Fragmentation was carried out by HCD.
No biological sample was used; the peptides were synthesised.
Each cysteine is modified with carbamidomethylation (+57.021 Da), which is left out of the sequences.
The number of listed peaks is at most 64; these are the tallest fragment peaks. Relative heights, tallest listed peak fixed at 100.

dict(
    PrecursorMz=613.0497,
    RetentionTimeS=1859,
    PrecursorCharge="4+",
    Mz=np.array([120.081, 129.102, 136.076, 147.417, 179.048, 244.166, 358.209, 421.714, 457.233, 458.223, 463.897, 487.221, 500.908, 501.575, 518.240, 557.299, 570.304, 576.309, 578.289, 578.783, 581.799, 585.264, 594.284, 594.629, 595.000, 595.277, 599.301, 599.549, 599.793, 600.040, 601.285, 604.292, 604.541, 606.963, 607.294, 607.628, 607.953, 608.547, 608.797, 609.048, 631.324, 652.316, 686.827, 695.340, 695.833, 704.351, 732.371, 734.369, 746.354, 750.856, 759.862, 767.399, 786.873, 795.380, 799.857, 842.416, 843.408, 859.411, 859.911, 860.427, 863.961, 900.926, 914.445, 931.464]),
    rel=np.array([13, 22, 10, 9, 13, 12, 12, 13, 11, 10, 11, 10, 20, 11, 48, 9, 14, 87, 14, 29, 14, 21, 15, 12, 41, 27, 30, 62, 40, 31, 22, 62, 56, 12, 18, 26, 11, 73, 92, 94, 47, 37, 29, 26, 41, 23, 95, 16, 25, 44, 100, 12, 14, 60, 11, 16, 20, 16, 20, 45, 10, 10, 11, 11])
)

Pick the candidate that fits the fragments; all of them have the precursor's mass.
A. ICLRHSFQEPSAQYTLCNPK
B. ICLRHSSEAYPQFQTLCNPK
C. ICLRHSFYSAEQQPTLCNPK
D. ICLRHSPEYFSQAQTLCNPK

D fits best. Matching the b and y ions to the spectrum gives 8 for A, 10 for B, 9 for C and 15 for D.

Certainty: secure
Ion assignments:
Imm-F: 120.081
y1-H2O: 129.102
Imm-Y: 136.076
y2: 244.166
y3: 358.209
y7-H2O 2+: 421.714
y8-H2O 2+: 457.233
y4: 518.240
b9 2+: 578.783
b15 3+: 606.963
b15 3+ iso1: 607.294
b15 3+ iso2: 607.628
p-H2O 4+: 608.547
p-NH3 4+: 608.797
p-NH3 4+ iso1: 609.048
y5: 631.324
b10 2+: 652.316
b11-H2O 2+: 686.827
b11 2+: 695.833
y6: 732.371
b12-H2O 2+: 750.856
b12 2+: 759.862
b6: 767.399
b13-NH3 2+: 786.873
b13 2+: 795.380
y7-H2O: 842.416
y7-NH3: 843.408
b14 2+: 859.411
b14 2+ iso1: 859.911
y7: 860.427
b15-H2O 2+: 900.926
y8-NH3: 914.445
y8: 931.464